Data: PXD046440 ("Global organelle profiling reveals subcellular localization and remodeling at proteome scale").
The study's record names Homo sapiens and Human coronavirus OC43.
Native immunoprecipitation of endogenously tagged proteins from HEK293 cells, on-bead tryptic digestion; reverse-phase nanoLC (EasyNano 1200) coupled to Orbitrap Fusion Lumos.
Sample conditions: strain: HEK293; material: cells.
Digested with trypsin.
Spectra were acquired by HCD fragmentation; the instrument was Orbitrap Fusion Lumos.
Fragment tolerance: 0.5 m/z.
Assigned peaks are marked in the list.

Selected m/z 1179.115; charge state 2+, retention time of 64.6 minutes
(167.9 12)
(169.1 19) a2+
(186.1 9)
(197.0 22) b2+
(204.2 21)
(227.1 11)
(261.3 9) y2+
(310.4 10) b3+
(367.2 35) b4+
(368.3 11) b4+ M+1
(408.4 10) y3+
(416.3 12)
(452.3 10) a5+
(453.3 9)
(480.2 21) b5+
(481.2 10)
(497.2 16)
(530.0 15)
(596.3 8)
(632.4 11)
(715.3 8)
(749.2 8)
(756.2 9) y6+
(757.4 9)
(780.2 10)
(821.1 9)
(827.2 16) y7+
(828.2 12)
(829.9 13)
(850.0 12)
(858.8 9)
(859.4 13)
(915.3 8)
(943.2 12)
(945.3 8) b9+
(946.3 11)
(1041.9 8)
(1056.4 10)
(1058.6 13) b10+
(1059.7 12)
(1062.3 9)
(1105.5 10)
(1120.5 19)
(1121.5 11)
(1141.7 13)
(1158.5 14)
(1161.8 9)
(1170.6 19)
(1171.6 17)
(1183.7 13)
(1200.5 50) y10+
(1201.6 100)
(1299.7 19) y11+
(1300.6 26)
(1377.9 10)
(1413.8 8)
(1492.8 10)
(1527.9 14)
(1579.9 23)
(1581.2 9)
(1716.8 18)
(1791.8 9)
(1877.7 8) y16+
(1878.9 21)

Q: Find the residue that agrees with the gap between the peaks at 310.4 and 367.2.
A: The separation is 56.8, consistent with glycine (G) at residue mass 57.0.

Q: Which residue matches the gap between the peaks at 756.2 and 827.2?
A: A residue mass of 71.0, that of alanine (A), matches the observed gap of 71.0.

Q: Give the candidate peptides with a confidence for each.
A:
- PVIGISTYNIVPFEAGQYFNK 99%

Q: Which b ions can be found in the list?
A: b2, b3, b4, b5, b9 and b10.